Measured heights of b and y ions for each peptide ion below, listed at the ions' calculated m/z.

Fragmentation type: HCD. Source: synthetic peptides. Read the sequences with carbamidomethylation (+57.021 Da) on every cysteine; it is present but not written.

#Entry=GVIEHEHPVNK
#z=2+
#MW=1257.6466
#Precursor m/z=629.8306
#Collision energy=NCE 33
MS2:
147.113  25 (y1+),
157.097  10 (b2+),
261.156  100 (y2+),
270.181  19 (b3+),
360.224  11 (y3+),
401.696  14 (b7++),
430.722  21 (y7++),
457.277  80 (y4+),
495.244  11 (y8++),
536.283  20 (b5+),
551.786  36 (y9++),
556.778  14 (b10++),
594.336  27 (y5+),
665.325  46 (b6+),
723.378  20 (y6+),
802.384  66 (b7+),
860.437  42 (y7+),
899.437  13 (b8+),
989.480  36 (y8+),
998.505  22 (b9+),
1102.564  15 (y9+),
1112.548  14 (b10+)

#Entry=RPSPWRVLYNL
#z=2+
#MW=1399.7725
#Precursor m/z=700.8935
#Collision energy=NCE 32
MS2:
246.145  17 (y2+),
390.717  17 (b6++),
578.325  33 (b9++),
635.346  50 (b10++),
1060.594  33 (y8+),
1244.679  100 (y10+)

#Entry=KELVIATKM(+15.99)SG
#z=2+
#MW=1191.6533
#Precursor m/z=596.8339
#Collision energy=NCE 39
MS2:
163.071  40 (y2+),
258.145  93 (b2+),
310.107  100 (y3+),
371.229  80 (b3+),
438.202  60 (y4+),
470.297  73 (b4+),
539.249  67 (y5+),
583.381  33 (b5+),
610.286  53 (y6+),
654.419  20 (b6+),
723.371  47 (y7+),
755.466  33 (b7+),
822.439  13 (y8+),
883.561  20 (b8+),
935.523  20 (y9+)

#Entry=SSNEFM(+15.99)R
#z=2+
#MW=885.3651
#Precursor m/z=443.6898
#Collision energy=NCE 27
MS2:
175.071  58 (b2+),
175.119  35 (y1+),
322.154  29 (y2+),
356.658  14 (y5++),
400.174  11 (y6++),
418.157  3 (b4+),
469.223  79 (y3+),
598.265  63 (y4+),
712.308  100 (y5+),
799.340  11 (y6+)

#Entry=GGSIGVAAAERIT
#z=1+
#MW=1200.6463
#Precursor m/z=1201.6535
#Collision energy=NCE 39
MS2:
202.082  20 (b3+),
233.150  7 (y2+),
315.166  28 (b4+),
372.188  42 (b5+),
389.251  67 (y3+),
471.256  27 (b6+),
518.293  11 (y4+),
542.293  24 (b7+),
589.330  10 (y5+),
613.330  24 (b8+),
660.367  17 (y6+),
684.367  11 (b9+),
731.405  8 (y7+),
813.410  6 (b10+),
830.473  5 (y8+),
887.495  12 (y9+),
969.511  100 (b11+),
1000.579  8 (y10+),
1082.595  14 (b12+),
1087.611  5 (y11+),
1144.632  4 (y12+)

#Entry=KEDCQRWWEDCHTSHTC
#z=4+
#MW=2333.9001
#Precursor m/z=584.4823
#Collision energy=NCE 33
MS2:
179.048  100 (y1+),
258.145  3 (b2+),
280.096  39 (y2+),
371.650  7 (y6++),
373.172  5 (b3+),
409.185  3 (b6++),
417.155  5 (y3+),
451.666  19 (y7++),
502.224  1 (b7++),
504.187  6 (y4+),
509.179  2 (y8++),
595.264  4 (b8++),
605.235  14 (y5+),
654.919  2 (y14+++),
659.785  2 (b9++),
685.944  1 (b15+++),
693.261  4 (y15+++),
717.299  16 (b10++),
719.627  2 (b16+++),
736.276  5 (y16+++),
742.294  4 (y6+),
797.314  3 (b11++),
817.362  1 (b6+),
865.844  2 (b12++),
916.367  2 (b13++),
959.883  2 (b14++)

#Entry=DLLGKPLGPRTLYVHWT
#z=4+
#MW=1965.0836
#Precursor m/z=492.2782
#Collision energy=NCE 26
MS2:
120.066  2 (y1+),
229.118  15 (b2+),
306.145  4 (y2+),
342.202  1 (b3+),
443.204  1 (y3+),
480.598  5 (y12+++),
523.296  3 (y13+++),
542.303  20 (y14+++),
579.998  100 (y15+++),
586.814  2 (y9++),
615.325  4 (y10++),
671.867  2 (y11++),
720.393  23 (y12++),
812.952  2 (y14++)

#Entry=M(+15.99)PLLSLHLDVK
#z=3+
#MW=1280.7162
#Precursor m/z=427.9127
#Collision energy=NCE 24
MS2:
147.113  23 (y1+),
245.095  7 (b2+),
246.181  100 (y2+),
306.179  8 (y5++),
358.180  8 (b3+),
361.208  4 (y3+),
362.721  5 (y6++),
404.723  9 (b7++),
406.237  19 (y7++),
461.265  1 (b8++),
462.779  35 (y8++),
471.264  4 (b4+),
474.292  15 (y4+),
518.778  42 (b9++),
519.321  13 (y9++),
558.296  2 (b5+),
567.848  29 (y10++),
568.313  2 (b10++),
611.351  10 (y5+),
671.380  1 (b6+),
724.435  3 (y6+),
811.467  13 (y7+),
924.551  9 (y8+),
1037.635  2 (y9+)